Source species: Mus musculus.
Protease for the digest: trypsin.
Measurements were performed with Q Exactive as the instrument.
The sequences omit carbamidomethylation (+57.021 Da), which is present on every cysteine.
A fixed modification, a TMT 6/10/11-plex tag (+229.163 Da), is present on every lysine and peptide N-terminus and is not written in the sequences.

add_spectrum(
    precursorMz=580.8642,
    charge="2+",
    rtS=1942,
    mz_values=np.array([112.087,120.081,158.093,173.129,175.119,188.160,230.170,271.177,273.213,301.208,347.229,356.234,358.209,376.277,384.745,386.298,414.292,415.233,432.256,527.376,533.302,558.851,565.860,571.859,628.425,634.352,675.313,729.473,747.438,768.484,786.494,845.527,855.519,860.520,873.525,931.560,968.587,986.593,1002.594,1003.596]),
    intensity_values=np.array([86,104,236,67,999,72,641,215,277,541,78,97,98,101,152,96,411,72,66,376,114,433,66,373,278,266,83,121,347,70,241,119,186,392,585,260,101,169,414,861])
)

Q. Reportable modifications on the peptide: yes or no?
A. None.

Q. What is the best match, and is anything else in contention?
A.
1. ALLTTGSLR (prob. 0.99)

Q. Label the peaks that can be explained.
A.
  175.119 y1
  230.170 whole tag
  873.525 b7
  301.208 b1
  414.292 b2
  860.520 y8
  527.376 b3
  571.859 precursor-H2O^2
  747.438 y7
  628.425 b4
  273.213 a1
  634.352 y6
  786.494 b6
  158.093 y1-NH3
  271.177 y2-NH3
  855.519 b7-H2O
  729.473 b5
  845.527 a7
  533.302 y5
  358.209 y3-NH3
  386.298 a2
  112.087 Imm-R-NH3
  415.233 y4-NH3
  768.484 b6-H2O
  432.256 y4

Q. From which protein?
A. Synaptojanin-1 (Synj1, Q8CHC4), residues 495 to 503.